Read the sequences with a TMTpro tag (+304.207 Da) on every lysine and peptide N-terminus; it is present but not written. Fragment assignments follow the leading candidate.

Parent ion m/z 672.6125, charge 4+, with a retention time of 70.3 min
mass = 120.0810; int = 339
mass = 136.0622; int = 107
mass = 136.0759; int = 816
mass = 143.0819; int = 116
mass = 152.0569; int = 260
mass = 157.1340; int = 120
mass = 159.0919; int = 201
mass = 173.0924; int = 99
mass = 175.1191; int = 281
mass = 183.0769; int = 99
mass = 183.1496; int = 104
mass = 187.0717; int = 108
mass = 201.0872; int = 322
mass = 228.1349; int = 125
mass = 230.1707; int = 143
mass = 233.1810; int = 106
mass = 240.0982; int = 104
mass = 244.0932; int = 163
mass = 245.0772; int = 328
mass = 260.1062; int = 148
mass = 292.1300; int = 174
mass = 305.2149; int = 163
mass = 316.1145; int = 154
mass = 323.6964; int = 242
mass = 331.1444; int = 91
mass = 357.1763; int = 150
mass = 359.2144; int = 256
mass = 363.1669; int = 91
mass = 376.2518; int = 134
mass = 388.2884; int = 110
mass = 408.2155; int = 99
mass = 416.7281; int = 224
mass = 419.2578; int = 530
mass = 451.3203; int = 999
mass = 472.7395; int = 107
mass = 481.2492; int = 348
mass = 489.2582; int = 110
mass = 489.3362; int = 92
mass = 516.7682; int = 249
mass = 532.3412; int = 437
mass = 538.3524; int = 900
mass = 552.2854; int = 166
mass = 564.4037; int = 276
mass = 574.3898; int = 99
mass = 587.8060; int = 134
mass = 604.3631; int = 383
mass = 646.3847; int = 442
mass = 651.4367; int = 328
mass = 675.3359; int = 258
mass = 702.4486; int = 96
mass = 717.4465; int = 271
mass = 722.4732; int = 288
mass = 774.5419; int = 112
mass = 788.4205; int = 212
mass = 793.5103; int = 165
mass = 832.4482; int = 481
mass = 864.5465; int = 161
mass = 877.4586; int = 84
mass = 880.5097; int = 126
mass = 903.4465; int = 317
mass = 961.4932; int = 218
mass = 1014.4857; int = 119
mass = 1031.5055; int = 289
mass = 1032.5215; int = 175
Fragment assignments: 451.3203 [y1], 538.3524 [y2], 136.0759 [imm Y], 419.2578 [b1], 832.4482 [b5], 646.3847 [b3], 532.3412 [b2], 651.4367 [y3], 722.4732 [y4], 961.4932 [b6], 1032.5215 [b7], 793.5103 [y5], 305.2149 [whole tag], 864.5465 [y6], 316.1145 [internal ADE], 260.1062 [internal AMG], 228.1349 [internal GAV], 331.1444 [internal AAMG], 363.1669 [internal YQA]
Assignment: NINADEAAAMGAVYQAAALSK (confidence 99%)
PTMs: only the fixed ones
Chemical formula: C104[13C]14H193N27[15N]4O37S
Calculated mass: 2686.4245 Da
Explained intensity: 45%
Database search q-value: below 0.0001
Organism: Homo sapiens
Measured neutral mass: 2686.421 Da

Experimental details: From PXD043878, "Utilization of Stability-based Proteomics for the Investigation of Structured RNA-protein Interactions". Sample origin: Homo sapiens. Digestion protease: trypsin. Spectra were acquired by HCD fragmentation; the instrument was Orbitrap Exploris 480.